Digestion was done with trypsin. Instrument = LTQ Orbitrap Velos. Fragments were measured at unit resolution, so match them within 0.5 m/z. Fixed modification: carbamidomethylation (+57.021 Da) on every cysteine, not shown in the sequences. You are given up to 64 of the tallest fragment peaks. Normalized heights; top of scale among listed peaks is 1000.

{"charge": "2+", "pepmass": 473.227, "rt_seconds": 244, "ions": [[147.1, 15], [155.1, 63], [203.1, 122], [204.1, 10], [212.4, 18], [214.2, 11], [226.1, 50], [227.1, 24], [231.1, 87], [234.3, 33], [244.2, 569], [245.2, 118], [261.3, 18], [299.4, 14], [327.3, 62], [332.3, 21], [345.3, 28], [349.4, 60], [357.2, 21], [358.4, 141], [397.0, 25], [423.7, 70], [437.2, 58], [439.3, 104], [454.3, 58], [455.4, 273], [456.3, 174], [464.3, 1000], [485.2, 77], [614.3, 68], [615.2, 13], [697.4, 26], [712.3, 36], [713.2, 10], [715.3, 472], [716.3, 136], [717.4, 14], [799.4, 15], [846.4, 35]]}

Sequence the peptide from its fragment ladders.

Precursor record: m/z 473.227 | charge 2+ | neutral mass 944.439 Da.

Start at 19.018 (water plus a proton) and follow the y series from the C-terminus:
y1 147.1: +128.1 = K/Q
y 485.2: +338.1 = a gap (residues unknown)
y 614.3: +129.1 = E
y 715.3: +101.0 = T
y 846.4: +131.1 = M
Subtracting the last y ion from MH+: 99.0 = V

b series, reading in from the N-terminus, initial value a proton (1.007):
b2 231.1: +230.1 = a gap, perhaps D + D, or E + T, or M + V
b3 332.3: +101.2 = T
b 712.3: +380.0 = a gap (residues unknown)
b 799.4: +87.1 = S
Step from the final b ion to the whole peptide (MH+ - H2O): 128.0 = K/Q

b 712.3 plus y 485.2 differs from the neutral mass plus two protons by 251.0 = a gap, perhaps H + N

Combined: VMTE[gap 251.0]S(K/Q). These steps give only the mass of each gap.

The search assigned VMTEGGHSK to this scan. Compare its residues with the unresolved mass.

251.0 Da is GGH, whose residues add up to 251.102.
Calculated mass 944.439 Da; observed 944.439 Da.

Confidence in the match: 99%
Marked peaks:
parent-H2O++	464.3
y7	715.3
y7++	358.4
y7 isotope	716.3
a2	203.1
b2	231.1
y5	485.2
y8++	423.7
y6	614.3
b7	712.3
y8	846.4
y7-H2O	697.4
b3	332.3
b8	799.4
y1	147.1
y6 isotope	615.2
b7 isotope	713.2